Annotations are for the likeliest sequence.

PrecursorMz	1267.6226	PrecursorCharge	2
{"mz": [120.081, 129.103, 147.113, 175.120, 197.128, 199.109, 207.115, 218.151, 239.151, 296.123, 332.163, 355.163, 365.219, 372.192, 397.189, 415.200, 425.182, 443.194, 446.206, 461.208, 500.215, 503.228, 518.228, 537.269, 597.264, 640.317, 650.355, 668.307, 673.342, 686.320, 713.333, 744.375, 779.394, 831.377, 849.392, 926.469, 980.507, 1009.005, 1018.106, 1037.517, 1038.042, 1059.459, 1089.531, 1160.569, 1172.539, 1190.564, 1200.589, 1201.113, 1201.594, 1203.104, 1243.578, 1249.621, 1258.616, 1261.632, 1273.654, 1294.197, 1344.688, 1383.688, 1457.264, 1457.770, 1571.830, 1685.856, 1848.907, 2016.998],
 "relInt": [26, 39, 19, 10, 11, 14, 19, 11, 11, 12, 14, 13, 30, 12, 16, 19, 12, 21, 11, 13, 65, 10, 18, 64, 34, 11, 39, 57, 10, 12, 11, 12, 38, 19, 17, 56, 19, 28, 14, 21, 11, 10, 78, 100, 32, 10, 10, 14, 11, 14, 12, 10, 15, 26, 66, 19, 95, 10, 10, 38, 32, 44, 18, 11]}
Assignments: 120.081 imm. F | 129.103 y1-H2O | 147.113 y1 | 199.109 a2 | 218.151 y2 | 296.123 b3-H2O | 332.163 int(PSF) | 365.219 y3 | 443.194 b4-H2O | 446.206 int(PAYN) | 461.208 b4 | 500.215 b5-H2O | 518.228 b5 | 537.269 y5 | 597.264 b6-H2O | 650.355 y6 | 668.307 b7-H2O | 686.320 b7 | 779.394 y7 | 831.377 b8-H2O | 849.392 b8 | 926.469 y8 | 1009.005 y18²⁺ | 1037.517 y19²⁺ | 1059.459 b10-H2O | 1089.531 y9 | 1160.569 y10 | 1172.539 b11-H2O | 1190.564 b11 | 1203.104 y22²⁺ | 1243.578 b12-H2O | 1258.616 p-H2O²⁺ | 1273.654 y11 | 1344.688 y12 | 1457.770 y13 | 1571.830 y14 | 1685.856 y15 | 1848.907 y16 | 2016.998 y18
Leading candidate: EPSFGPAYNNLALAYFELGDFAK
ID confidence: secure, 99%
Elemental formula: C120H168N26O35 | Explained intensity: 79% | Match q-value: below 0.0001 | Protein match: TPR domain protein (DVU_3272, Q726A1) | Measured neutral mass: 2533.231 Da | Order not fixed by the main ion series: P2-F4, P6-A7, G19-D20

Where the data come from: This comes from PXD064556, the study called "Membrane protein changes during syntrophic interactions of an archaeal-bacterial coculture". The study's record names Nitratidesulfovibrio vulgaris str. Hildenborough and Methanococcus maripaludis S2. Experimental condition: material: whole cells; medium: CCMA medium, anaerobic, 37 °C; time: stationary phase. Digestion protease: trypsin. MS/MS on Orbitrap Exploris 480, fragmentation by HCD.